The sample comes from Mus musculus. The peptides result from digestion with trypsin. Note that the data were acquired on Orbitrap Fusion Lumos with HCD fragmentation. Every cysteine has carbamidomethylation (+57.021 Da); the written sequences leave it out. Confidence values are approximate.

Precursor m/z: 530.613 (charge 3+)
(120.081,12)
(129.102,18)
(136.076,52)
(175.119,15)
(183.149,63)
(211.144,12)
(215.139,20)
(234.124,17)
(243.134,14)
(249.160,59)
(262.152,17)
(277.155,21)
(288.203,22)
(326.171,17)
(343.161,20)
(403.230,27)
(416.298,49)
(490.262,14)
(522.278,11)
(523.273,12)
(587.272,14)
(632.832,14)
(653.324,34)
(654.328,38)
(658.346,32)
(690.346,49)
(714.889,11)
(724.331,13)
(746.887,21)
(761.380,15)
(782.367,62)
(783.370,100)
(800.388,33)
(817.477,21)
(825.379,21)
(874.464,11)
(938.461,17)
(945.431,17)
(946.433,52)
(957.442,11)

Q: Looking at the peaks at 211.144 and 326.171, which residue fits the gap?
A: The spacing comes out at 115.027. That corresponds to aspartate (D), residue mass 115.027.

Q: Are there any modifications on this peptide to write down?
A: Yes, as follows: oxidation on M11.

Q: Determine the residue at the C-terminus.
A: R (arginine).

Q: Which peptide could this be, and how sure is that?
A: PIDVQVITHHM[Oxidation]QR
Probability correct: 98%
Alternatives: none

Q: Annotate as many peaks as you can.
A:
mz,ion
175.119,y1
183.149,a2
211.144,b2
326.171,b3
343.161,int DVQ
523.273,y4-CH4SO
587.272,y4
632.832,y10++
658.346,y11-CH4SO++
690.346,y11++
714.889,y12-CH4SO++
724.331,y5
746.887,y12++
761.380,y6-CH4SO
825.379,y6
874.464,y7-CH4SO
938.461,y7

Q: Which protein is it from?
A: Actin-related protein 3 (Actr3, Q99JY9), residues 362 to 374.

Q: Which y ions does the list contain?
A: y1, y4, y5, y6, y7, y10, y11 and y12.

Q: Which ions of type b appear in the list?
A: b2 and b3.